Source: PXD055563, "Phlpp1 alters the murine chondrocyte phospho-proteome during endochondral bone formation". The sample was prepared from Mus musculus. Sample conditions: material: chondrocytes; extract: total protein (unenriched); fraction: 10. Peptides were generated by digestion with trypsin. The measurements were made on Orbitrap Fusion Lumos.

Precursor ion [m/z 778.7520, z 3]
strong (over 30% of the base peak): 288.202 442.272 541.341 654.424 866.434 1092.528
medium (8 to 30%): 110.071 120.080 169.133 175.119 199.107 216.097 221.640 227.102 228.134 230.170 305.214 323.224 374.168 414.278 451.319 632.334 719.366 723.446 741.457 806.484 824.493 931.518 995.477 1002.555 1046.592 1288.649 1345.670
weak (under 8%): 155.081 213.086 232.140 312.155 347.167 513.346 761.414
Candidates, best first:
1. [TMTpro]-HVLSTFGPVPEFSGATVER (99%)
Chemical formula: C100[13C]7H165N25[15N]2O31 | Calculated mass: 2333.2340 Da | Precursor error: +0.1 ppm | Matched intensity: 76% | Organism: Mus musculus | Observed mass: 2333.234 Da
Fragment annotation:
110.071,imm H
120.080,imm F
155.081,int GP
175.119,y1
199.107,int PE-CO
216.097,int SGA
221.640,b1++
227.102,int PE
305.214,whole tag
374.168,int PEF
414.278,a1
442.272,b1
513.346,a2
541.341,b2
632.334,y6
654.424,b3
719.366,y7
723.446,b4-H2O
741.457,b4
824.493,b5-H2O
866.434,y8
995.477,y9
1046.592,b7
1092.528,y10
1288.649,y12
1345.670,y13